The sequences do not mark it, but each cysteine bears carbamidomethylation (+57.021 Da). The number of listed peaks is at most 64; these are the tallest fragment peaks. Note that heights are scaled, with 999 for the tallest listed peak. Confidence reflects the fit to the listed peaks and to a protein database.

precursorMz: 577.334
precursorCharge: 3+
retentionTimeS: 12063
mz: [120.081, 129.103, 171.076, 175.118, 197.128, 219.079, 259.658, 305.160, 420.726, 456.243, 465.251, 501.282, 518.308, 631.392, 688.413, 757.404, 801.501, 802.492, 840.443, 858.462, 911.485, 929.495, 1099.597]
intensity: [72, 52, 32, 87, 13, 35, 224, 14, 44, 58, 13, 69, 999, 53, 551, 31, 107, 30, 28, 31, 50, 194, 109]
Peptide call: IGTKDLETALGIPVFR (confidence 90%)
Modified residues: none
Molecular formula: C79H132N20O23
Theoretical neutral mass: 1728.9774 Da
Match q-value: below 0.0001
Species: Pseudomonas putida
Observed mass: 1728.980 Da
Order taken from the database: I1-E7, P13-F15
Ions assigned:
m/z 120.081: imm(F)
m/z 175.118: y1
m/z 197.128: internal-PV
m/z 259.658: y4++
m/z 305.160: y2-NH3
m/z 420.726: b8-H2O++
m/z 456.243: b9-H2O++
m/z 465.251: b9++
m/z 501.282: y4-NH3
m/z 518.308: y4
m/z 631.392: y5
m/z 688.413: y6
m/z 757.404: b7
m/z 801.501: y7
m/z 840.443: b8-H2O
m/z 858.462: b8
m/z 911.485: b9-H2O
m/z 929.495: b9
m/z 1099.597: b11

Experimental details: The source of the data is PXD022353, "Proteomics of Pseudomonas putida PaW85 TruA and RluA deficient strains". The specimen is from Pseudomonas putida KT2440. Enzymatic digestion was performed using trypsin. The data come from LTQ Orbitrap XL.